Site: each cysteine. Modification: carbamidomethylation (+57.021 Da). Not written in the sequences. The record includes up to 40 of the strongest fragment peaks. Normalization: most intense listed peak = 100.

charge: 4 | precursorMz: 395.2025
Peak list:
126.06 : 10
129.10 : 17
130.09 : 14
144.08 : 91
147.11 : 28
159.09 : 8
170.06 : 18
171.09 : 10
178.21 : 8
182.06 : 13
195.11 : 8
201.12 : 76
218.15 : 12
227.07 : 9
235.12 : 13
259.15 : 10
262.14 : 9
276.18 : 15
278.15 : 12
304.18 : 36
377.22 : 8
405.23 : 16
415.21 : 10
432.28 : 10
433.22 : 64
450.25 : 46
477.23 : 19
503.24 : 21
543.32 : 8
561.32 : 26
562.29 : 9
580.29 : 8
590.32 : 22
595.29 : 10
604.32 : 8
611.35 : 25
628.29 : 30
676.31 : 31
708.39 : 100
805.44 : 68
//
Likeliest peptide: RFEQDPPPPHVMK (confidence 0.99)
Calculated monoisotopic mass: 1576.7820 Da
Mass error: -0.7 ppm
Intensity explained: 55%
Backbone bonds with an ion: 8 of 12
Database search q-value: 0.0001
Species: Trichoplusia ni
Observed mass: 1576.781 Da
Order not shown by the fragments: R1-F2, Q4-D5, P8-H10
Peak annotations: 129.10 -> y(1)-H2O, 130.09 -> y(1)-NH3, 144.08 -> b(2)-NH3++, 147.11 -> y(1), 195.11 -> int. PP, 235.12 -> int. PH, 276.18 -> a(2), 278.15 -> y(2), 304.18 -> b(2), 377.22 -> y(3), 405.23 -> a(3), 415.21 -> b(3)-H2O, 433.22 -> b(3), 676.31 -> b(5), 708.39 -> y(6), 805.44 -> y(7)

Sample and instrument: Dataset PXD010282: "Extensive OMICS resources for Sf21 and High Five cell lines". Species in the dataset: Spodoptera frugiperda and Trichoplusia ni. Sample conditions: strain: High Five; material: cells; extract: tryptic peptides, high pH reversed-phase prefractionated; method: MaxQuant Andromeda peak list, HCD FTMS. The sample was digested using trypsin. Processing: isotope clusters collapsed and converted to charge 1; other peaks left as measured.